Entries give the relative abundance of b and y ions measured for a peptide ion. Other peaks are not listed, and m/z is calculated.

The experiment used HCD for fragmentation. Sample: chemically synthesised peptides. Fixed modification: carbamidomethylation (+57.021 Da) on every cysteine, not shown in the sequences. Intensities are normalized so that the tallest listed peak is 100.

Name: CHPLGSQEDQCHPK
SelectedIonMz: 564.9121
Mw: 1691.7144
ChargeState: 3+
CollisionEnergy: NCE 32
mz: [147.1128, 244.1656, 283.1312, 298.0968, 326.6472, 335.1605, 381.2245, 390.6765, 392.6740, 395.1496, 455.1978, 457.1953, 508.2337, 512.7113, 521.2245, 541.2551, 565.2551, 576.7405, 593.2513, 649.7933, 652.2872, 669.3137, 698.3197, 725.2853, 780.3458, 784.3406, 909.3883, 913.3832, 1024.4153, 1041.4418, 1128.4739, 1152.4739, 1185.4954, 1298.5793, 1312.5045]
y: [6.00, 50.98, 2.00, 100.00, 13.00, 10.00, 8.00, 3.00, 6.00, 4.00, 2.00, 2.00, 11.00, 9.00, 3.00, 15.00, 29.00, 3.00, 8.00, 6.00, 24.00, 22.00, 56.01, 3.00, 10.00, 29.00, 3.00, 21.00, 8.00, 3.00, 2.00, 6.00, 11.00, 2.00, 2.00]
label: ["y1", "y2", "b5++", "b2", "b6++", "y5++", "y3", "b7++", "y6++", "b3", "b8++", "y7++", "b4", "b9++", "y8++", "y4", "b5", "b10++", "y10++", "y11++", "b6", "y5", "y12++", "b12++", "b7", "y6", "b8", "y7", "b9", "y8", "y9", "b10", "y10", "y11", "b11"]

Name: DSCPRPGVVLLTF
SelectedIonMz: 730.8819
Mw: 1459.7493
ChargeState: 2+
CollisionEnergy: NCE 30
mz: [166.0863, 267.1339, 363.0969, 484.7346, 541.2766, 549.8372, 597.8186, 616.2508, 648.3425, 869.3934, 968.4619, 1001.6143, 1081.5459, 1098.6670, 1194.6300]
y: [41.99, 96.00, 7.00, 38.99, 49.00, 7.00, 14.00, 8.00, 21.00, 31.01, 96.00, 6.00, 100.00, 14.00, 77.00]
label: ["y1", "y2", "b3", "b9++", "b10++", "y10++", "b11++", "b5", "b12++", "b8", "b9", "y9", "b10", "y10", "b11"]

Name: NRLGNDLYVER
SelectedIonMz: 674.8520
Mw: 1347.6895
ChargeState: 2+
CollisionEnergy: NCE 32
mz: [175.1190, 271.1513, 304.1616, 335.6670, 384.2354, 403.2299, 441.2568, 454.7273, 473.7407, 539.7800, 555.2997, 566.2933, 617.8306, 670.3267, 679.3774, 783.4108, 794.4043, 908.4472, 946.4741, 965.4687, 1045.5425, 1078.5527, 1174.5851]
y: [71.00, 20.00, 14.00, 2.00, 8.00, 11.00, 22.00, 6.00, 6.00, 39.99, 6.00, 17.00, 15.00, 100.00, 93.02, 26.00, 49.00, 25.00, 35.01, 41.99, 15.00, 45.00, 31.01]
label: ["y1", "b2", "y2", "b6++", "b3", "y3", "b4", "y7++", "b8++", "y9++", "b5", "y4", "y10++", "b6", "y5", "b7", "y6", "y7", "b8", "y8", "b9", "y9", "b10"]

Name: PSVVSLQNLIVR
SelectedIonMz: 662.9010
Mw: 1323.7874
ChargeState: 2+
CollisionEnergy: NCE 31
mz: [175.1190, 185.0921, 274.1874, 284.1605, 383.2289, 387.2714, 470.2609, 500.3555, 583.3450, 614.3984, 711.4036, 742.4570, 855.5411, 938.5306, 942.5731, 1041.6415, 1051.6146, 1140.7100, 1227.7419]
y: [8.00, 26.00, 6.00, 45.00, 18.99, 6.00, 6.00, 3.00, 2.00, 12.00, 2.00, 28.00, 23.00, 2.00, 100.00, 62.01, 1.00, 18.99, 18.99]
label: ["y1", "b2", "y2", "b3", "b4", "y3", "b5", "y4", "b6", "y5", "b7", "y6", "y7", "b9", "y8", "y9", "b10", "y10", "y11"]

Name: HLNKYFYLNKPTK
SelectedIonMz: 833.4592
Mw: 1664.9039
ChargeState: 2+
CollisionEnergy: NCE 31
mz: [147.1128, 248.1605, 251.1503, 345.2133, 365.1932, 473.3082, 493.2881, 656.3515, 700.4352, 764.9297, 803.4199, 863.4985, 966.4832, 1010.5670, 1079.5673, 1173.6302, 1193.6102, 1301.7252, 1321.7052, 1415.7682]
y: [11.00, 8.00, 91.02, 100.00, 9.00, 16.00, 11.00, 12.00, 9.00, 23.00, 15.00, 14.00, 16.00, 34.01, 18.01, 35.01, 20.00, 18.01, 33.01, 54.00]
label: ["y1", "y2", "b2", "y3", "b3", "y4", "b4", "b5", "y6", "y12++", "b6", "y7", "b7", "y8", "b8", "y9", "b9", "y10", "b10", "y11"]

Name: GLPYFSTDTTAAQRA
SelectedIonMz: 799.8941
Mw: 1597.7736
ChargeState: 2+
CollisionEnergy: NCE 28
mz: [171.1128, 268.1656, 374.2146, 431.2289, 445.2518, 516.2889, 578.2973, 617.3365, 714.8413, 718.3842, 833.4112, 934.4589, 1021.4909, 1168.5593, 1331.6227, 1428.6754]
y: [2.00, 6.00, 4.00, 4.00, 5.00, 4.00, 7.00, 6.00, 100.00, 8.00, 11.00, 12.00, 34.01, 28.00, 7.00, 4.00]
label: ["b2", "b3", "y3", "b4", "y4", "y5", "b5", "y6", "y13++", "y7", "y8", "y9", "y10", "y11", "y12", "y13"]

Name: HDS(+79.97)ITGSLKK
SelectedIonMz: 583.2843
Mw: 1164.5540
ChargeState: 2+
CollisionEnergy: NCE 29
mz: [147.1128, 253.0931, 275.2078, 388.2918, 420.0915, 475.3239, 510.2315, 532.3453, 633.3930, 634.2232, 691.2447, 746.4771, 778.2767, 891.3608, 913.4754, 1019.4557, 1028.5023]
y: [50.00, 100.00, 34.01, 7.00, 15.00, 7.00, 3.00, 18.01, 29.00, 4.00, 7.00, 24.00, 12.00, 23.00, 38.99, 23.00, 17.00]
label: ["y1", "b2", "y2", "y3", "b3", "y4", "b9++", "y5", "y6", "b5", "b6", "y7", "b7", "b8", "y8", "b9", "y9"]

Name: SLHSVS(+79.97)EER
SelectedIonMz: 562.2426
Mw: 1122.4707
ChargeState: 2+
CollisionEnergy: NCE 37
mz: [175.1190, 201.1234, 304.1616, 338.1823, 425.2143, 433.2041, 462.1846, 786.3029]
y: [100.00, 14.00, 72.02, 71.00, 16.00, 11.00, 22.00, 13.00]
label: ["y1", "b2", "y2", "b3", "b4", "y3", "y7++", "y6"]

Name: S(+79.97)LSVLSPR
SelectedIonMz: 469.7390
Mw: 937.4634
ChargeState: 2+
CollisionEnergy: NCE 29
mz: [175.1190, 272.1717, 281.0897, 359.2037, 368.1217, 472.2878, 571.3562, 658.3882]
y: [4.00, 9.00, 10.00, 36.01, 4.00, 100.00, 34.01, 39.99]
label: ["y1", "y2", "b2", "y3", "b3", "y4", "y5", "y6"]